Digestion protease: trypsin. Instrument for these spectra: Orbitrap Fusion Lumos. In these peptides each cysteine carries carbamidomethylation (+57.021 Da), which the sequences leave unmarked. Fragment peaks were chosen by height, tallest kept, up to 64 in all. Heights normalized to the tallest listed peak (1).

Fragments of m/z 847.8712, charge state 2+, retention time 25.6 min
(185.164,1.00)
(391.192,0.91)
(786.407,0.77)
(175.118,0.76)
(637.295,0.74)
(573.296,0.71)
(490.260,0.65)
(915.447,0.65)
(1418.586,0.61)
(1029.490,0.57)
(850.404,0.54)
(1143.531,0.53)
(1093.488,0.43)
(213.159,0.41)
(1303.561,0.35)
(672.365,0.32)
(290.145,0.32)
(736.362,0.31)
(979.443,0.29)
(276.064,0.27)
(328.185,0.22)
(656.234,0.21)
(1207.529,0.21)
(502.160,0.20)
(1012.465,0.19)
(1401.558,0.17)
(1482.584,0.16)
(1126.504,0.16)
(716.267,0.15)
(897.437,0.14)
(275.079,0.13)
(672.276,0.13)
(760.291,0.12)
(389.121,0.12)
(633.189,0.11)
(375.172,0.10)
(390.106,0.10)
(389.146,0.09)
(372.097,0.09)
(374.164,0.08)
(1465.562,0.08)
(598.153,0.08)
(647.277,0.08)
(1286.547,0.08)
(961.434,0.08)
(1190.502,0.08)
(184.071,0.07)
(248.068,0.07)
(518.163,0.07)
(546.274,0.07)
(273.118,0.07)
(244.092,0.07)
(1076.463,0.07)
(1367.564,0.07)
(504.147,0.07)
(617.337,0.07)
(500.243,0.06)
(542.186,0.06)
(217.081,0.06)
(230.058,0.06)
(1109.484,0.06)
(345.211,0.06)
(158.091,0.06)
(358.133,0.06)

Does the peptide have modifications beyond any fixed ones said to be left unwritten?
Yes, the peptide bears oxidation on M10.

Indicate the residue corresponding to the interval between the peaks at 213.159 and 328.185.
Observed 115.026, residue mass 115.027, matched to aspartate (D).

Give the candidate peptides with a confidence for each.
VLDCNNENVM[Oxidation]VTDR
P(correct): 0.99
Also possible: none found

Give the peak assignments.
mz,ion
158.091,y1-NH3
175.118,y1
185.164,a2
213.159,b2
217.081,TD internal
244.092,NE internal
248.068,DC-CO internal
273.118,y2-NH3
275.079,CN internal
276.064,DC internal
290.145,y2
328.185,b3
358.133,NNE internal
374.164,y3-NH3
389.121,CNN internal
389.146,LDC internal
390.106,DCN internal
391.192,y3
490.260,y4
504.147,DCNN internal
518.163,CNNE internal
573.296,y5-CH4SO
637.295,y5
672.365,y6-CH4SO
736.362,y6
786.407,y7-CH4SO
850.404,y7
915.447,y8-CH4SO
961.434,y8-H2O
979.443,y8
1029.490,y9-CH4SO
1076.463,y9-NH3
1093.488,y9
1143.531,y10-CH4SO
1190.502,y10-NH3
1207.529,y10
1286.547,b11-H2O
1303.561,y11-CH4SO
1367.564,y11
1418.586,y12-CH4SO
1465.562,y12-NH3
1482.584,y12

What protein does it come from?
3-deoxy-8-phosphooctulonate synthase (Fjoh_3513, A5FE37), residues 164 to 177.

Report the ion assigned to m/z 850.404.
The peak at m/z 850.404 is the ion y7, which here means the last 7 residues (NVMVTDR), charge 1+.

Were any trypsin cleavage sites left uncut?
Zero.